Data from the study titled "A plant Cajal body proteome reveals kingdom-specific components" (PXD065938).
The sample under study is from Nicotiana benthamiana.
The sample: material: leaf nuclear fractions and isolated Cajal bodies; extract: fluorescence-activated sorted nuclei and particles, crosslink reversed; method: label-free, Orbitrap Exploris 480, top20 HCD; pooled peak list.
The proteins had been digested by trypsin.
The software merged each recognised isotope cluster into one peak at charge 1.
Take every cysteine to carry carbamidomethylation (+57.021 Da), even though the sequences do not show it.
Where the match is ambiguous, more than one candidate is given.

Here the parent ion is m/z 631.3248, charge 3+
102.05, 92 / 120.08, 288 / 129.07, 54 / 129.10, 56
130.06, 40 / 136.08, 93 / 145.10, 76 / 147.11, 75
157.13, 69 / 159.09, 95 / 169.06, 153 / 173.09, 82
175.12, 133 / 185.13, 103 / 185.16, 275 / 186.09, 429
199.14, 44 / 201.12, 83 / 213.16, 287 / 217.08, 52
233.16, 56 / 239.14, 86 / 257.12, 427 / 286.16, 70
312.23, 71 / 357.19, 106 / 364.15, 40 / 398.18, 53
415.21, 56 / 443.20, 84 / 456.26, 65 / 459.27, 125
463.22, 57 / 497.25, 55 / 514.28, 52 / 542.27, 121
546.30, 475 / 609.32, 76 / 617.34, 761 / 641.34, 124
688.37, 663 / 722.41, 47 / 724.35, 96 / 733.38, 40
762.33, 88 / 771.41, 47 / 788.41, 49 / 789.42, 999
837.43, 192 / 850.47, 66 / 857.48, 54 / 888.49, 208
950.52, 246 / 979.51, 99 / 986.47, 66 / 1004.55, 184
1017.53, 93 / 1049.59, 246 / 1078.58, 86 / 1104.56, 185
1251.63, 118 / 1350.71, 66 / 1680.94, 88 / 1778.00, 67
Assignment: GQAWVVFSEVTAASNAVR (almost certain, 99%)
Modifications: none
Precursor error: -3.3 ppm
Backbone bonds with an ion: 14 of 17
Observed mass: 1890.953 Da
Residues the ladder does not order: G1-Q2, N15-V17
Fragment assignments: immonium E at 102.05, immonium F at 120.08, internal TA-CO at 145.10, immonium W at 159.09, b2-NH3 at 169.06, internal TA at 173.09, y1 at 175.12, b2 at 186.09, internal VV at 199.14, internal VT at 201.12, internal SE at 217.08, b3 at 257.12, internal WV at 286.16, internal AWV at 357.19, internal FSE at 364.15, a4 at 415.21, b4 at 443.20, internal AWVV at 456.26, y4 at 459.27, internal VFSE at 463.22, a5 at 514.28, b5 at 542.27, y5 at 546.30, y6 at 617.34, b6 at 641.34, y7 at 688.37, y8-H2O at 771.41, b7 at 788.41, y8 at 789.42, y9 at 888.49, b9-H2O at 986.47, y10 at 1017.53, y11 at 1104.56, y12 at 1251.63, y13 at 1350.71